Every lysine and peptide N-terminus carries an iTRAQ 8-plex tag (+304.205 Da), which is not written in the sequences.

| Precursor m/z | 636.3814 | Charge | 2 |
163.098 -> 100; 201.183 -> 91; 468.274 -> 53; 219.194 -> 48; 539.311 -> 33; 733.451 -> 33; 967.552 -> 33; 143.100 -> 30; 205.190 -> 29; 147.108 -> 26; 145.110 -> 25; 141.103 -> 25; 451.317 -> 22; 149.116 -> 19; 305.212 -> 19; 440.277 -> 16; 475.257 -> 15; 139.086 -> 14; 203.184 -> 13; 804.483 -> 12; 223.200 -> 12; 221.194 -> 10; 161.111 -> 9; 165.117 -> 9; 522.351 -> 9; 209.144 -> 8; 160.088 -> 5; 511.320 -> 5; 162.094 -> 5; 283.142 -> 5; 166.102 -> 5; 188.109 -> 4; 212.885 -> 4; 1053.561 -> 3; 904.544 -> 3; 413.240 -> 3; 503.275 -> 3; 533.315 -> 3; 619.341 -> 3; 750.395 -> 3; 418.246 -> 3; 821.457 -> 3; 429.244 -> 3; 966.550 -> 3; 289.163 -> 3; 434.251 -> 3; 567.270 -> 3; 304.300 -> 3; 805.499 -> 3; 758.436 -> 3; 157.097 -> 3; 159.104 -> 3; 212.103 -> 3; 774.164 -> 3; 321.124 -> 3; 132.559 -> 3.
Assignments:
m/z 451.317: y1 +K
m/z 522.351: y2 +A
m/z 733.451: y5 +GPG
m/z 804.483: y6 +A
m/z 468.274: b1 +Y
m/z 539.311: b2 +A
m/z 750.395: b5 +GPG
m/z 821.457: b6 +A
m/z 440.277: a1
m/z 511.320: a2
m/z 212.103: internal GPG
m/z 305.212: cleaved tag
What it could be:
1. YAGPGAK	uncertain, 60%
2. AYGPGAK	outside chance, 15%
Observed mass: 1270.748 Da

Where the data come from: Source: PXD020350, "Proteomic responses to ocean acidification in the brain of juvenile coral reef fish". The sample was sourced from Acanthochromis polyacanthus. The sample: material: whole brain; time: juvenile, 5 weeks old; extract: protein, tryptic peptides, SCX fractionated; mixed channels: control and elevated CO2 (short-term, long-term, inter-generational) for sensitive and tolerant parental phenotypes. Peptides were generated by digestion with trypsin. Instrument of acquisition: Q Exactive HF.